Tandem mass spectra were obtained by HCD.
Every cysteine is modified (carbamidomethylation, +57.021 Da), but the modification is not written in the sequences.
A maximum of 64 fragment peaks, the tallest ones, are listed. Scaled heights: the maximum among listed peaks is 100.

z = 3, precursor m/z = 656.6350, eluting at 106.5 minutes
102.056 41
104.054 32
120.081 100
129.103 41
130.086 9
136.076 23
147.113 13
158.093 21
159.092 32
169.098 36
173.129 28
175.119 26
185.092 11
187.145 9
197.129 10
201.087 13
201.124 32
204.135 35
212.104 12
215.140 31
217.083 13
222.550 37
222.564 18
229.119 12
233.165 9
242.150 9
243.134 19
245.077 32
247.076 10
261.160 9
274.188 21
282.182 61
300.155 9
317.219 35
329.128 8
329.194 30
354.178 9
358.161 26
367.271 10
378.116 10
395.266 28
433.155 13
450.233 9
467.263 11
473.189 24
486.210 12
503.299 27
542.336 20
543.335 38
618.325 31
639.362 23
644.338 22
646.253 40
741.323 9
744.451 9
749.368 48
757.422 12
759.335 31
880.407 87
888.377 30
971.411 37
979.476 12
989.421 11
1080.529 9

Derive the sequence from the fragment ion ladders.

Precursor at m/z 656.6350 and 3+, hence neutral mass 1966.883 Da.

Reading the y ions from the C-terminus, with water plus a proton (19.018) as the start:
y1 147.113: +128.095 = K
y2 204.135: +57.022 = G
y3 317.219: +113.084 = L/I
y4 503.299: +186.080 = W
y5 618.325: +115.026 = D
y6 749.368: +131.043 = M
y7 880.407: +131.039 = M
y8 979.476: +99.069 = V
y9 1080.529: +101.053 = T
Intact peptide (MH+) less the final y ion: 887.36 = an unread stretch

Reading from the N-terminal end, the b series starts at a proton (1.007):
b2 185.092: +184.085 = a gap that may be P + S (this step gives no order)
b 646.253: +461.161 = an unread stretch
b 759.335: +113.082 = L/I
b 888.377: +129.042 = E
b 989.421: +101.044 = T

So far the sequence reads (184.085 Da)(461.161 Da)LETVMMDWLGK, with masses in place of the unread parts. Leu and Ile weigh the same, so both are written L.

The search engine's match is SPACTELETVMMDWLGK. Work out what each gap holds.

SP weighs 184.085, for the gap of 184.085.
AC[Carbamidomethyl]TE weighs 461.158, for the gap of 461.161.
Its calculated mass is 1966.884 Da, and the precursor gives 1966.883.

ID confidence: 99%
Peak identities:
ion	m/z
imm(E)	102.056
imm(M)	104.054
y(1)-H2O	129.103
y(1)-NH3	130.086
y(1)	147.113
imm(W)	159.092
b(2)	185.092
y(2)	204.135
y(3)	317.219
internal PAC	329.128
internal MMD	378.116
internal MDW	433.155
y(4)	503.299
y(5)	618.325
b(6)	646.253
b(7)-H2O	741.323
y(6)	749.368
b(7)	759.335
y(7)	880.407
b(8)	888.377
b(9)-H2O	971.411
y(8)	979.476
b(9)	989.421
y(9)	1080.529